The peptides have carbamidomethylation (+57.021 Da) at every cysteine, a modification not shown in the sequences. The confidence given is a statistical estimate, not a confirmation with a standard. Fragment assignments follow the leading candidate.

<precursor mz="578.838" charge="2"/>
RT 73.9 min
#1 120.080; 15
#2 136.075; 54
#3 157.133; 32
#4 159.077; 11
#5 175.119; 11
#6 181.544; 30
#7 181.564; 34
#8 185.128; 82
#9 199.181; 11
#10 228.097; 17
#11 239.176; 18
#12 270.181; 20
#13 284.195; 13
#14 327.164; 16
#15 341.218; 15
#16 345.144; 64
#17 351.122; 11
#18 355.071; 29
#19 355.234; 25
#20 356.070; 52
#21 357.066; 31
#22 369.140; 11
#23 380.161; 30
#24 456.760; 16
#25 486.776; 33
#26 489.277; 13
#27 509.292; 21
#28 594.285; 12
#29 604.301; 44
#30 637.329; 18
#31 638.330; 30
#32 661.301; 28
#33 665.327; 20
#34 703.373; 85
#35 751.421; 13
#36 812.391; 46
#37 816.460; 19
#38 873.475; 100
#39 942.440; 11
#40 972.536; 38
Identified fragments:
* 175.119 = y(1)
* 489.277 = y(4)
* 604.301 = y(5)
* 703.373 = y(6)
* 816.460 = y(7)
* 873.475 = y(8)
* 972.536 = y(9)
* 486.776 = y(9)++
* 185.128 = b(2)
* 284.195 = b(3)
* 341.218 = b(4)
* 157.133 = a(2)
* 270.181 = int VGL
Interpretation: LAVGLVDNTVR (confidence 0.99)
PTMs: none
Chemical formula: C50H89N15O16
Backbone bonds with an ion: 7 of 10
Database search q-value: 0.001
Protein match: Splicing factor 3B subunit 3 (Sf3b3, Q921M3)
Protein positions: 605-615
Measured neutral mass: 1155.661 Da
Termini: one end was not made by the enzyme
Residues the ladder does not order: L1-A2, N8-V10

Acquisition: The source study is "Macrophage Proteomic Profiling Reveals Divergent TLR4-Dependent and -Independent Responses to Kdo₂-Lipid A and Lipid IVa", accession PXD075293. Organism of origin: Mus musculus. Immortalized mouse bone-marrow-derived macrophages were stimulated with hexa-acylated Kdo2-lipid A or tetra-acylated lipid IVa extracellularly, by transfection, or by Pam3CSK4 priming followed by transfection (non-canonical inflammasome stimulation), and profiled by label-free proteomics. These runs are a pilot comparing acyloxyacyl hydrolase (AOAH) knockout and wild-type macrophages under double stimulation with Kdo2-lipid A. Sample conditions: strain: immortalized bone-marrow-derived macrophages (iBMDM); material: cells; genotype: AOAH knockout; treatment: Pam3CSK4 priming then transfected Kdo2-lipid A (double stimulation); time: 6 h priming then 24 h transfection. Enzymatic digestion was performed using trypsin. How were the spectra acquired? On LTQ Orbitrap Elite, using HCD.